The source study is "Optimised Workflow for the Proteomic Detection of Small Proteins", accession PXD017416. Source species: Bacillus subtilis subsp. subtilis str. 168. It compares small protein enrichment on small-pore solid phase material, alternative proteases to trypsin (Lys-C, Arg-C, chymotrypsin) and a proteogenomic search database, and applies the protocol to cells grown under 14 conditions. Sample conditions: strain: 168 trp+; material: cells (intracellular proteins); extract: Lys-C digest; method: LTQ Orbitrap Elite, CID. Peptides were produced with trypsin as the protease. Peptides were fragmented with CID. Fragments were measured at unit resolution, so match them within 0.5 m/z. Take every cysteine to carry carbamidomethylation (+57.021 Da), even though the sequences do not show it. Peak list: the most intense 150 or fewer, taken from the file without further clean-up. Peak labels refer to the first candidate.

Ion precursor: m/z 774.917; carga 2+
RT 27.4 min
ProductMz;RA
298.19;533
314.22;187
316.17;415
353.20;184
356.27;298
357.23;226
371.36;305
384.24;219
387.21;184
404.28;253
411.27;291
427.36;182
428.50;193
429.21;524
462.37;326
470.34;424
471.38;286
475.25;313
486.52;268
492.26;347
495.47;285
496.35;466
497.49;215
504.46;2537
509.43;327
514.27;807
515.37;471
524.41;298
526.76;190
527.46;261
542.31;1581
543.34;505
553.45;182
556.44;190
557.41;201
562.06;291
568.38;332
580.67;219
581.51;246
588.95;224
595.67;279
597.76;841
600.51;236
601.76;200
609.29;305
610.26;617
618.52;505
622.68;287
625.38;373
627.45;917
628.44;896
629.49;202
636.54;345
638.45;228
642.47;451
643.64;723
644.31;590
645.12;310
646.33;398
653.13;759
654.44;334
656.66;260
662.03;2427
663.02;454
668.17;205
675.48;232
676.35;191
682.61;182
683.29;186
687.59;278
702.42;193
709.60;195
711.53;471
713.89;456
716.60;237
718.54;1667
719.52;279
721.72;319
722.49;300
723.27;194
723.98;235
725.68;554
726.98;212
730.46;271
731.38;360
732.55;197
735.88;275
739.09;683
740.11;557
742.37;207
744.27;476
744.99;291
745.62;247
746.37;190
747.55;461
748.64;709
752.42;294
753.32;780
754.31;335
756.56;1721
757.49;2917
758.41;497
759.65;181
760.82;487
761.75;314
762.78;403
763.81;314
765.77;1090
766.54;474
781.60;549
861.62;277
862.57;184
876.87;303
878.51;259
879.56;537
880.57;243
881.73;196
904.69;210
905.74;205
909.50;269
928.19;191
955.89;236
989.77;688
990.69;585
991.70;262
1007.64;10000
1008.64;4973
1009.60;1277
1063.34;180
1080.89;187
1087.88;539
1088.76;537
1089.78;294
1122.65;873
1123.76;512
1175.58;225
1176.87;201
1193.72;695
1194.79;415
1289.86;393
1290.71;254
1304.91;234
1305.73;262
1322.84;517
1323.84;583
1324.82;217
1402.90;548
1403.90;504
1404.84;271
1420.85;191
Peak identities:
462.37 y4
618.52 y5 +R
781.60 y6 +Y
1007.64 y8 +PE
504.46 y8++
1122.65 y9 +D
1193.72 y10 +A
597.76 y10++
662.03 y11++ +E
718.54 y12++ +L
356.27 b3 +LLE
542.31 b5 +AD
1402.90 b12
524.41 b5-H2O
514.27 a5
765.77 precursor-H2O++
543.34 b5 M+1
1008.64 y8 M+1
1123.76 y9 M+1
1194.79 y10 M+1
1403.90 b12 M+1
Candidate sequences:
1. LLEADPEYRTTLK, 0.99
Chemical formula: C69H113N17O23; Share of listed intensity explained: 40%; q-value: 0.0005; Species: Bacillus subtilis; Specificity: one end was not made by the enzyme